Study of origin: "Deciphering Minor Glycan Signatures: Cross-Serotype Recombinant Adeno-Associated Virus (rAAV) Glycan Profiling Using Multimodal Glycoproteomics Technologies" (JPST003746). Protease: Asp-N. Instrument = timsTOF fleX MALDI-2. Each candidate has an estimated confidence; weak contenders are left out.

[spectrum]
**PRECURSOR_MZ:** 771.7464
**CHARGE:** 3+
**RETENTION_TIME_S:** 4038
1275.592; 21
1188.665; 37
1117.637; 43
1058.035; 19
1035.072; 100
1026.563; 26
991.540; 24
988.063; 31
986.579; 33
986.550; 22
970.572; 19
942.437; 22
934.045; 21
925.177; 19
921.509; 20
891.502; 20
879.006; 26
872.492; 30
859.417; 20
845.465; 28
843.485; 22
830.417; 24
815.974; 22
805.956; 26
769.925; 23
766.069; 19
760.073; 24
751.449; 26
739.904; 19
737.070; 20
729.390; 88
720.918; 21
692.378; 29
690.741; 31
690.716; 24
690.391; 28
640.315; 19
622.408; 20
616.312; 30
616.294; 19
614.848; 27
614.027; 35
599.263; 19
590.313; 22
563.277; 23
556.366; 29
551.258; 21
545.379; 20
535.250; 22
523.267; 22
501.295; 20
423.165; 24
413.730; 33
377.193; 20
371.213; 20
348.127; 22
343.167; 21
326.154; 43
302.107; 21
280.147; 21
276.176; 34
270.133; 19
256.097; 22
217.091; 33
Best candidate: DEPNNLNSKIAFKIIRQEPS, 99%
Modified residues: none; Elemental formula: C101H165N29O33; Mass error: +2.1 ppm; Matched intensity: 30%; Neutral mass: 2312.217 Da
Fragment ions:
m/z 1035.072: y18^2
m/z 729.390: y6
m/z 1117.637: y9
m/z 1188.665: y10
m/z 872.492: y15^2
m/z 616.312: y5
m/z 690.391: y18^3
m/z 1026.563: y18-17^2
m/z 991.540: b17^2
m/z 563.277: b10^2
m/z 815.974: y14^2
m/z 986.550: y17^2
m/z 970.572: y8
m/z 766.069: p-17^3